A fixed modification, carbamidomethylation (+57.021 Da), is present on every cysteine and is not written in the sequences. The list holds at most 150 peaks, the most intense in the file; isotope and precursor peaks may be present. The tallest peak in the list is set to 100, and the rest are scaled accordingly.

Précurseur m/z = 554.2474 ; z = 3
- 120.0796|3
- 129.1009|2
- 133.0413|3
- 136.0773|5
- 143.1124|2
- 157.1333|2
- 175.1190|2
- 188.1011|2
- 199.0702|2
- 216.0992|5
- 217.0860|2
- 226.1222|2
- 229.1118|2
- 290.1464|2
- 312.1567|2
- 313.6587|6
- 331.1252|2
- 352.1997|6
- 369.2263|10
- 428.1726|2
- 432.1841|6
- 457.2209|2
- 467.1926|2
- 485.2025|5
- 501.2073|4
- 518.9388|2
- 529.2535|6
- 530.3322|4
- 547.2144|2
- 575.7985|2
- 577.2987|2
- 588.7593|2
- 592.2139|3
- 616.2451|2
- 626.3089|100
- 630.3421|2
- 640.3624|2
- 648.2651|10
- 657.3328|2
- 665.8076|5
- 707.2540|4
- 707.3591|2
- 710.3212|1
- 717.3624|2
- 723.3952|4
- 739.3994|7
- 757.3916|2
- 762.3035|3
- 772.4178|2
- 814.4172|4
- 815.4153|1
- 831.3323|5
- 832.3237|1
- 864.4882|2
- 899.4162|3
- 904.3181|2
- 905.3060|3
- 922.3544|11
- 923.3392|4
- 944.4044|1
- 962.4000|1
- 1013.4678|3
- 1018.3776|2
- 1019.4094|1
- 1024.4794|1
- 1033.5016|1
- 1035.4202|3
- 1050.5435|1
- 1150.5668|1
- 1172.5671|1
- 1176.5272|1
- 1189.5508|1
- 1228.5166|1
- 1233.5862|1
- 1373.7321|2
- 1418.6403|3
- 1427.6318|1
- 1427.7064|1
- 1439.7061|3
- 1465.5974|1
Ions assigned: [(136.08, "immonium Y"), (175.12, "y1"), (188.10, "a2"), (199.07, "b2-NH3"), (216.10, "b2"), (313.66, "y5 2+"), (331.13, "b3"), (352.20, "y3-NH3"), (369.23, "y3"), (428.17, "b4"), (467.19, "b5-H2O"), (485.20, "b5"), (529.25, "y4"), (588.76, "y9 2+"), (626.31, "y5"), (648.27, "b6"), (665.81, "y11 2+"), (739.40, "y6"), (762.30, "b7"), (899.42, "y7"), (904.32, "b8-H2O"), (905.31, "b8-NH3"), (922.35, "b8"), (1013.47, "y8"), (1018.38, "b9-NH3"), (1035.42, "b9"), (1176.53, "y9"), (1427.63, "y12-H2O")]
Leading candidate: NTDPGYNCLPCPPR (high, 99%)
PTMs: only the fixed ones
Elemental formula: C69H105N21O23S2
Calculated mass: 1659.7134 Da
Bonds covered: 11 of 13
Neutral mass: 1659.720 Da

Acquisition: Sample source (organism): Sus scrofa domesticus. Sample details: material: spermatozoa. Cleaved with trypsin. Instrument of acquisition: TripleTOF 5600.